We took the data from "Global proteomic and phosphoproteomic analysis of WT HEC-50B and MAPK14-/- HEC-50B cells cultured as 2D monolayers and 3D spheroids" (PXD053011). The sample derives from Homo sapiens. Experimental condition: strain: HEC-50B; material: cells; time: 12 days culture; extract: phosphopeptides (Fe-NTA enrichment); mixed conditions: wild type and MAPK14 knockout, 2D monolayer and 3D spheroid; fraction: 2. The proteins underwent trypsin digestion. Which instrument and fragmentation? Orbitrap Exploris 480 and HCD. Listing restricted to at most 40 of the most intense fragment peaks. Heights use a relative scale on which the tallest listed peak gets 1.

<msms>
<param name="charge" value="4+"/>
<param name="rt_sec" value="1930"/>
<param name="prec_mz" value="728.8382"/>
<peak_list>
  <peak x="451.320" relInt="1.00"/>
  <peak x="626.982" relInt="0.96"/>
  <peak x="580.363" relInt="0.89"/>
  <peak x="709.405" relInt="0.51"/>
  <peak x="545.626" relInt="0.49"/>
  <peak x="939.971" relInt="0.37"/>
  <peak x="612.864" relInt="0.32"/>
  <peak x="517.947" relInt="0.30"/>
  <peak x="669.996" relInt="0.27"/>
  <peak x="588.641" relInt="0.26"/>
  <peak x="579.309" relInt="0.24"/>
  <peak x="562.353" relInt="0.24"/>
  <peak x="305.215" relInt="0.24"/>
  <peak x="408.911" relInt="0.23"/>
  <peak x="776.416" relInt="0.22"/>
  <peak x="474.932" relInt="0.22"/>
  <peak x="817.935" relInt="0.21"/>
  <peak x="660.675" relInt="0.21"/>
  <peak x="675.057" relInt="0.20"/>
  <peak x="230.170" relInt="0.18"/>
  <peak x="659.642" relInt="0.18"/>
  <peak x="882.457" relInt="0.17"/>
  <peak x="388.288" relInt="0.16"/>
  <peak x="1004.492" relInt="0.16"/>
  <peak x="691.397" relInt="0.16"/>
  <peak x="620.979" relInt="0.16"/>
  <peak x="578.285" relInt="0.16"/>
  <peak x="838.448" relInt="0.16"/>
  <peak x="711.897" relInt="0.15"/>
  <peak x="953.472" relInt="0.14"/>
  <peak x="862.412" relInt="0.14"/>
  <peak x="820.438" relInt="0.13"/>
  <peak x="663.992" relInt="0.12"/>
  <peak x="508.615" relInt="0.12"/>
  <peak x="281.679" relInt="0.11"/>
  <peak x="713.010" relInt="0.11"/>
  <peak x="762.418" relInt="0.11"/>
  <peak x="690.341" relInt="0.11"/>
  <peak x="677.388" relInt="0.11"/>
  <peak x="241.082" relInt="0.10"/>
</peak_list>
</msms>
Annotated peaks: y1 +K(+304.21) 451.320 | y2 +E 580.363 | y3 +E 709.405 | y4 +E 838.448 | y5 +D 953.472 | b5(2+) 612.864 | b5(3+) 408.911 | b6(2+) +E 677.388 | y2-H2O 562.353 | y2-H2O(2+) 281.679 | y3-H2O 691.397 | y4-H2O 820.438 | b7-H3PO4(2+) 711.897 | b8-H3PO4(2+) 776.416 | whole tag 305.215
Proposed sequence: (+304.21)-K(+304.21)RSEDES(+79.97)ET(+79.97)EDEEEK(+304.21)
Estimated probability: 0.99
PTMs: a TMTpro tag on the N-terminus, a TMTpro tag on K1, phosphorylation on S7, phosphorylation on T9 and a TMTpro tag on K15
Chemical formula: C95[13C]21H191N23[15N]6O52P2
Calculated mass: 2911.3195 Da
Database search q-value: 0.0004
Protein's organism: Homo sapiens
Residues the ladder does not order: K1-D5, S7-E10